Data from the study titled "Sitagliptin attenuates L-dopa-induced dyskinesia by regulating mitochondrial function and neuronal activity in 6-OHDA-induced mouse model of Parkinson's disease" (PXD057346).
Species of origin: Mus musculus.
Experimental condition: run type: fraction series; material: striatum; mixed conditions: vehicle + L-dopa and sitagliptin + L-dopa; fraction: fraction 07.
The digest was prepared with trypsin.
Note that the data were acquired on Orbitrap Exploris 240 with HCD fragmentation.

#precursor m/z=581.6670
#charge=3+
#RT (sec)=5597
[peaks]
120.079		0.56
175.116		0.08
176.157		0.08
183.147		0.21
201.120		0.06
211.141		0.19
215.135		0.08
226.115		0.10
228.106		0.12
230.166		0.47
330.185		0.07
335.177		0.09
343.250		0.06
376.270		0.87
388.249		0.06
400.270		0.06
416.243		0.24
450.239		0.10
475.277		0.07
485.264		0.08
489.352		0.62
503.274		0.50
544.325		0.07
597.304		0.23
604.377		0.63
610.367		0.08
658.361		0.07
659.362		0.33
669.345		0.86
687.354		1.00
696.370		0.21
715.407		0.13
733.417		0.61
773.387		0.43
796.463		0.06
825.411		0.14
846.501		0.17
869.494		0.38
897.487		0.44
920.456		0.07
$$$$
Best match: (+229.16)-WSPSPLIEDLK(+229.16)
Confidence: near certain, 99%
Alternatives: nothing close
PTMs: a TMT 6/10/11-plex tag on the N-terminus and a TMT 6/10/11-plex tag on K11; Chemical formula: C76[13C]8H133N15[15N]2O22; Calculated mass: 1742.0020 Da; Error: -13.1 ppm; Explained intensity: 74%; Bond coverage: 8 of 10; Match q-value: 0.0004; Precursor neutral mass: 1741.979 Da
Ion assignments: 376.270 y1 | 489.352 y2 | 604.377 y3 | 733.417 y4 | 846.501 y5 | 416.243 b1 | 503.274 b2 | 687.354 b4 | 897.487 b6 | 715.407 y4-H2O | 485.264 b2-H2O | 669.345 b4-H2O | 388.249 a1 | 475.277 a2 | 659.362 a4 | 869.494 a6 | 183.147 int PL-CO | 211.141 int PL | 230.166 cleaved tag
Probably mixed in: (+229.16)-LGSGNDFEVFFQR [z=3] - 175.116 y1 | 400.270 b2 | 450.239 y3 | 544.325 b4 | 597.304 y4 | 658.361 b5 | 696.370 y5 | 773.387 b6 | 825.411 y6 | 920.456 b7